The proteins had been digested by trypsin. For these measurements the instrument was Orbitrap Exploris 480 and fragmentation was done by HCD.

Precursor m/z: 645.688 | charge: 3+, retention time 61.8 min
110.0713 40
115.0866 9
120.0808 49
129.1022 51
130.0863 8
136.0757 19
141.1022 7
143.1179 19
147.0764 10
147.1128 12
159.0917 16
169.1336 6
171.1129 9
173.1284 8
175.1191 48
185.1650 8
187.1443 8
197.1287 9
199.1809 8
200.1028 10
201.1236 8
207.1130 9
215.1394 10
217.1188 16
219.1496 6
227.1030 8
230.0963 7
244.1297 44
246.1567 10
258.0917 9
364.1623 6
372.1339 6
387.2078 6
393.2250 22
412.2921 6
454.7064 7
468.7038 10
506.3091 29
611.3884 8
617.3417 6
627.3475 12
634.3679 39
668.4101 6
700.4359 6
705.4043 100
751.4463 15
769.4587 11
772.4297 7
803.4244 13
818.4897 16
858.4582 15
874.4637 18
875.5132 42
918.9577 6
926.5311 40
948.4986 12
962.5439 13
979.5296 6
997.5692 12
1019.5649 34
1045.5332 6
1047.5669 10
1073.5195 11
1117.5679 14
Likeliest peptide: KIGIAGAGTM[Oxidation]GSGIAQIFAR (almost certain, 99%)
Monoisotopic mass: 1934.0408 Da; Explained intensity: 49%; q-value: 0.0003; Observed mass: 1934.042 Da
Fragment matches:
110.0713 40 ?
115.0866 9 ?
120.0808 49 imm F
129.1022 51 ?
130.0863 8 ?
136.0757 19 ?
141.1022 7 b3-H2O++
143.1179 19 internal-IG-CO
147.0764 10 ?
147.1128 12 ?
159.0917 16 ?
169.1336 6 ?
171.1129 9 internal-IG
173.1284 8 ?
175.1191 48 y1+
185.1650 8 ?
187.1443 8 ?
197.1287 9 ?
199.1809 8 ?
200.1028 10 internal-AQ
201.1236 8 ?
207.1130 9 ?
215.1394 10 ?
217.1188 16 ?
219.1496 6 ?
227.1030 8 ?
230.0963 7 ?
244.1297 44 ?
246.1567 10 y2+
258.0917 9 ?
364.1623 6 ?
372.1339 6 ?
387.2078 6 ?
393.2250 22 y3+
412.2921 6 b4+
454.7064 7 ?
468.7038 10 ?
506.3091 29 y4+
611.3884 8 b7+
617.3417 6 y5-NH3+
627.3475 12 ?
634.3679 39 y5+
668.4101 6 b8+
700.4359 6 ?
705.4043 100 y6+
751.4463 15 b9-H2O+
769.4587 11 b9+
772.4297 7 ?
803.4244 13 ?
818.4897 16 y7+
858.4582 15 ?
874.4637 18 ?
875.5132 42 y8+
918.9577 6 ?
926.5311 40 ?
948.4986 12 ?
962.5439 13 y9+
979.5296 6 ?
997.5692 12 ?
1019.5649 34 y10+
1045.5332 6 ?
1047.5669 10 ?
1073.5195 11 ?
1117.5679 14 b13+